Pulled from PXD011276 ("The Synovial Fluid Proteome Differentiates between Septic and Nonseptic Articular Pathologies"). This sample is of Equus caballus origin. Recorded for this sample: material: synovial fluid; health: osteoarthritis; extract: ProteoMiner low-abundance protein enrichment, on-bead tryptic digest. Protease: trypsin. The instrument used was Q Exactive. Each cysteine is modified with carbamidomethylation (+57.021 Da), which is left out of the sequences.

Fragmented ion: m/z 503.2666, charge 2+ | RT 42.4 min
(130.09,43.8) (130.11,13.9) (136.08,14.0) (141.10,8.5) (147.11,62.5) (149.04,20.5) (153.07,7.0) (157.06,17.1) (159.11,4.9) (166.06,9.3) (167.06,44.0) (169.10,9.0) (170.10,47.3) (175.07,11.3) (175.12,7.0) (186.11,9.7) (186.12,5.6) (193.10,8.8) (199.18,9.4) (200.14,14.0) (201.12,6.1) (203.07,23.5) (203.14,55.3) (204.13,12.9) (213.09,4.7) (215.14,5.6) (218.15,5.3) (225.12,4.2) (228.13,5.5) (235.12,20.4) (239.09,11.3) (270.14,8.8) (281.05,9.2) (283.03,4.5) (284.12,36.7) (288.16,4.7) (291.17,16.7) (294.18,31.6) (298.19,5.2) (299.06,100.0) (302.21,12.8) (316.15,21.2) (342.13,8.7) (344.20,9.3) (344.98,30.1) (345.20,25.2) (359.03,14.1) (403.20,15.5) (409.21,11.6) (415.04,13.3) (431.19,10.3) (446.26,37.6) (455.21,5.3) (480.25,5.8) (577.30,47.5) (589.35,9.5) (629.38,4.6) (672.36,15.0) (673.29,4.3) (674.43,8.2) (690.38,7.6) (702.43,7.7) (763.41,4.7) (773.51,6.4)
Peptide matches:
#1 SDLLPADFK (prob. 99%)
Modified residues: none
Formula: C46H72N10O15
Bond coverage: 7 of 8
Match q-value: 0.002
Peptide ends: one end was not made by the enzyme
Order taken from the database: S1-D2
Fragment annotation: y1-NH3 130.09 | y1 147.11 | a2 175.07 | b2 203.07 | int. PAD 284.12 | a3 288.16 | y2 294.18 | b3 316.15 | y3 409.21 | int. PADF 431.19 | y4 480.25 | y5 577.30 | y6 690.38